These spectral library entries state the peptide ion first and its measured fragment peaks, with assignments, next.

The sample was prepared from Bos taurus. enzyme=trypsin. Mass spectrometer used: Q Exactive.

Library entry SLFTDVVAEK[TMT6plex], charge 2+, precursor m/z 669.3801
x:101.072 | abundance:7.9
x:102.056 | abundance:7.7 | ion:Imm-E
x:103.055 | abundance:5.7
x:110.072 | abundance:26.8
x:116.017 | abundance:3.0
x:120.081 | abundance:100.0 | ion:Imm-F
x:133.043 | abundance:12.6
x:136.076 | abundance:11.3
x:155.082 | abundance:3.9
x:159.092 | abundance:4.8
x:165.103 | abundance:3.5
x:169.098 | abundance:2.8
x:173.093 | abundance:4.3
x:173.129 | abundance:34.1 | ion:a2
x:175.119 | abundance:4.9
x:175.157 | abundance:3.1
x:176.108 | abundance:3.0
x:178.065 | abundance:6.1
x:187.108 | abundance:4.2 | ion:int(DV-CO)
x:188.160 | abundance:3.9
x:199.108 | abundance:3.9
x:201.124 | abundance:21.5 | ion:b2
x:212.104 | abundance:4.8
x:213.087 | abundance:2.7
x:215.103 | abundance:7.4 | ion:int(DV)
x:217.082 | abundance:5.8 | ion:int(TD)
x:221.129 | abundance:5.9 | ion:int(FT-CO)
x:227.103 | abundance:5.3
x:227.176 | abundance:2.8
x:230.171 | abundance:52.7 | ion:intact tag
x:231.114 | abundance:6.9 | ion:int(FT-H2O)
x:248.181 | abundance:22.3
x:249.124 | abundance:7.2 | ion:int(FT)
x:276.135 | abundance:3.6
x:289.097 | abundance:2.9
x:303.171 | abundance:3.1
x:316.150 | abundance:5.0 | ion:int(TDV)
x:328.188 | abundance:3.9
x:346.141 | abundance:8.8 | ion:int(FTD-H2O)
x:348.193 | abundance:4.8 | ion:b3
x:364.151 | abundance:10.6 | ion:int(FTD)
x:376.277 | abundance:35.0 | ion:y1
x:377.239 | abundance:3.0
x:400.741 | abundance:2.9
x:435.225 | abundance:2.9
x:447.314 | abundance:2.7
x:463.218 | abundance:2.4 | ion:int(FTDV)
x:473.331 | abundance:6.5
x:475.347 | abundance:3.5
x:505.320 | abundance:19.8 | ion:y2
x:508.273 | abundance:3.2
x:509.284 | abundance:2.5
x:546.257 | abundance:3.3 | ion:b5-H2O
x:550.856 | abundance:2.8
x:576.357 | abundance:44.2 | ion:y3
x:637.917 | abundance:9.7
x:674.429 | abundance:2.5
x:675.426 | abundance:33.0 | ion:y4
x:687.431 | abundance:3.0
x:688.428 | abundance:5.5
x:703.420 | abundance:2.9
x:774.497 | abundance:8.5 | ion:y5
x:889.522 | abundance:7.5 | ion:y6
x:990.567 | abundance:6.6 | ion:y7
How sure: very strong

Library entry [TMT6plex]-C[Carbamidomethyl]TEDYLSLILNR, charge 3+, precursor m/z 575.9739
x:101.072 | abundance:8.0
x:102.056 | abundance:3.2 | ion:Imm-E
x:111.045 | abundance:5.8
x:112.088 | abundance:3.4 | ion:Imm-R-NH3
x:119.050 | abundance:8.3
x:120.081 | abundance:43.8
x:132.102 | abundance:5.7
x:133.086 | abundance:35.0
x:136.076 | abundance:95.7 | ion:Imm-Y
x:137.060 | abundance:4.0
x:155.071 | abundance:3.5
x:158.093 | abundance:10.1 | ion:y1-NH3
x:159.092 | abundance:2.6
x:173.129 | abundance:16.8 | ion:int(LS-CO)
x:175.119 | abundance:24.5 | ion:y1
x:177.113 | abundance:6.8
x:183.150 | abundance:5.8
x:186.088 | abundance:3.8
x:195.123 | abundance:3.0
x:199.181 | abundance:8.0 | ion:int(LI-CO)
x:201.124 | abundance:12.8 | ion:int(LS)
x:211.144 | abundance:8.7
x:226.083 | abundance:3.8
x:227.176 | abundance:5.4 | ion:int(LI)
x:228.134 | abundance:3.3 | ion:int(LN)
x:230.171 | abundance:11.8 | ion:intact tag
x:239.149 | abundance:3.2
x:248.181 | abundance:3.0
x:251.102 | abundance:3.4
x:252.098 | abundance:3.3
x:255.109 | abundance:5.6
x:272.135 | abundance:15.0 | ion:y2-NH3
x:289.162 | abundance:9.9 | ion:y2
x:296.197 | abundance:3.0 | ion:int(LSL-H2O)
x:312.191 | abundance:2.6
x:314.208 | abundance:7.4 | ion:int(LSL)
x:340.188 | abundance:12.7
x:362.206 | abundance:3.5 | ion:a1
x:368.197 | abundance:3.4
x:376.276 | abundance:5.0
x:385.220 | abundance:7.9 | ion:y3-NH3
x:390.202 | abundance:9.0 | ion:b1
x:402.247 | abundance:27.9 | ion:y3
x:475.259 | abundance:4.6
x:491.248 | abundance:7.9 | ion:b2
x:498.305 | abundance:3.0 | ion:y4-NH3
x:503.251 | abundance:7.2
x:515.331 | abundance:36.2 | ion:y4
x:560.273 | abundance:38.9
x:620.291 | abundance:12.1 | ion:b3
x:628.415 | abundance:16.6 | ion:y5
x:663.333 | abundance:4.0
x:679.347 | abundance:6.2
x:707.341 | abundance:5.2
x:715.447 | abundance:51.1 | ion:y6
x:734.319 | abundance:4.8
x:735.319 | abundance:100.0 | ion:b4
x:828.532 | abundance:7.5 | ion:y7
x:835.399 | abundance:3.4
x:870.388 | abundance:9.6 | ion:a5
x:898.384 | abundance:35.9 | ion:b5
x:1011.461 | abundance:4.7 | ion:b6
x:1080.489 | abundance:9.8 | ion:b7-H2O
x:1098.506 | abundance:3.4 | ion:b7
How sure: very strong

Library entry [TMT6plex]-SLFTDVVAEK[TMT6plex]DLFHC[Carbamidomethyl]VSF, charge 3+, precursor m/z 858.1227
x:102.055 | abundance:3.3 | ion:Imm-E
x:110.072 | abundance:100.0 | ion:Imm-H
x:120.081 | abundance:40.0 | ion:Imm-F
x:133.043 | abundance:8.7 | ion:Imm-C(cam)
x:136.076 | abundance:16.9
x:141.102 | abundance:5.6
x:155.093 | abundance:10.1
x:159.092 | abundance:11.7
x:169.097 | abundance:5.2 | ion:int(VS-H2O)
x:175.119 | abundance:5.5
x:175.157 | abundance:3.4
x:187.108 | abundance:3.3 | ion:int(VS)
x:188.160 | abundance:4.2
x:201.123 | abundance:3.7
x:207.088 | abundance:3.5
x:230.170 | abundance:51.8 | ion:intact tag
x:232.111 | abundance:16.0 | ion:int(C[Carbamidomethyl]V-CO)
x:240.134 | abundance:3.1
x:248.180 | abundance:17.7
x:253.118 | abundance:3.2 | ion:y2
x:257.140 | abundance:3.1 | ion:int(FH-CO)
x:260.106 | abundance:7.8 | ion:int(C[Carbamidomethyl]V)
x:285.135 | abundance:6.6 | ion:int(FH)
x:288.146 | abundance:3.0
x:298.096 | abundance:10.1 | ion:int(HC[Carbamidomethyl])
x:317.202 | abundance:10.6 | ion:b1
x:343.254 | abundance:3.6
x:347.138 | abundance:3.4 | ion:int(C[Carbamidomethyl]VS)
x:376.275 | abundance:10.3
x:430.287 | abundance:9.8 | ion:b2
x:446.752 | abundance:4.6
x:473.339 | abundance:6.9
x:496.287 | abundance:4.0
x:562.356 | abundance:3.9
x:577.356 | abundance:7.3 | ion:b3
x:602.333 | abundance:4.9 | ion:int(EK[TMT6plex]D)
x:649.276 | abundance:4.8 | ion:y5
x:673.372 | abundance:9.7 | ion:int(AEK[TMT6plex]D)
x:678.402 | abundance:4.9 | ion:b4
x:687.719 | abundance:8.5
x:693.396 | abundance:5.8
x:710.728 | abundance:8.3
x:731.731 | abundance:11.3
x:741.063 | abundance:6.1
x:741.397 | abundance:9.1
x:772.439 | abundance:3.6
x:774.424 | abundance:4.3
x:774.957 | abundance:4.7 | ion:b10++
x:786.453 | abundance:3.3
x:793.429 | abundance:36.9 | ion:b5
x:797.425 | abundance:5.4
x:803.435 | abundance:3.1
x:831.970 | abundance:3.7
x:832.468 | abundance:44.7 | ion:b11++
x:875.016 | abundance:3.9
x:888.521 | abundance:3.0
x:889.010 | abundance:23.2 | ion:b12++
x:892.497 | abundance:16.8 | ion:b6
x:948.545 | abundance:13.6
x:962.040 | abundance:3.6
x:962.544 | abundance:32.3 | ion:b13++
x:991.574 | abundance:7.4 | ion:b7
x:1017.080 | abundance:3.0
x:1031.077 | abundance:4.4 | ion:b14++
How sure: very strong